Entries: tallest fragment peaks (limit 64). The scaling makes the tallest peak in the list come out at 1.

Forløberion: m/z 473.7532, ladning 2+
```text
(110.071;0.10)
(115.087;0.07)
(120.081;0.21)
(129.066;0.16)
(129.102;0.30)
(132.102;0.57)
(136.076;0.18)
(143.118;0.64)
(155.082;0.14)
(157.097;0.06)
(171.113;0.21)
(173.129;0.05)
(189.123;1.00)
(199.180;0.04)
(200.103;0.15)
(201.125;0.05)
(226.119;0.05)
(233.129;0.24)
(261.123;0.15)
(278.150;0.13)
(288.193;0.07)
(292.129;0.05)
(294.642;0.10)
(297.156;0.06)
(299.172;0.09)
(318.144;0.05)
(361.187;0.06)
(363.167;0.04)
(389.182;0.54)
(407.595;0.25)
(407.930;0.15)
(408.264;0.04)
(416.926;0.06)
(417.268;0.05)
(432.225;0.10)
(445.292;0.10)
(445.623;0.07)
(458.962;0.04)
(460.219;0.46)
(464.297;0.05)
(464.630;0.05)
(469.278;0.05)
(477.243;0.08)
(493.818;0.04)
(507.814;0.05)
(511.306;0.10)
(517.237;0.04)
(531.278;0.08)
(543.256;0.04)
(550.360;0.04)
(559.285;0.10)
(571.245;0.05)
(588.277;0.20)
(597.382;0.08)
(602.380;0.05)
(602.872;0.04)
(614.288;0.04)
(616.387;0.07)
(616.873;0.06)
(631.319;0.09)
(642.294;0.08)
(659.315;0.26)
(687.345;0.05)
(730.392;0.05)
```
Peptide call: AGAPYQAVGL
Probability correct: 0.99
Other candidates: nothing close
Mods: none | Molecular formula: C43H67N11O13 | Monoisotopic mass: 945.4920 Da | Error: -0.1 ppm | Share of listed intensity explained: 51% | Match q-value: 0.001 | From protein: D-3-phosphoglycerate dehydrogenase (PHGDH, O43175) | Location: 428-437 | Precursor neutral mass: 945.492 Da
Fragment assignments:
129.066: b2
132.102: y1
136.076: imm(Y)
171.113: y2-H2O
189.123: y2
200.103: b3
226.119: int(GAP)
288.193: y3
297.156: b4
299.172: int(QAV)
363.167: int(YQA)
389.182: int(PYQ)
432.225: a5
460.219: b5
559.285: int(PYQAV)
588.277: b6
631.319: a7
642.294: b7-NH3
659.315: b7

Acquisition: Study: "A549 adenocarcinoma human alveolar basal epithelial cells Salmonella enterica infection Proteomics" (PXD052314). Organisms in this study: Escherichia coli and Homo sapiens. Sample details: strain: A549; material: cells. These peptides were analyzed without prior protease digestion. Precursors were fragmented using HCD; instrument: Orbitrap Exploris 480.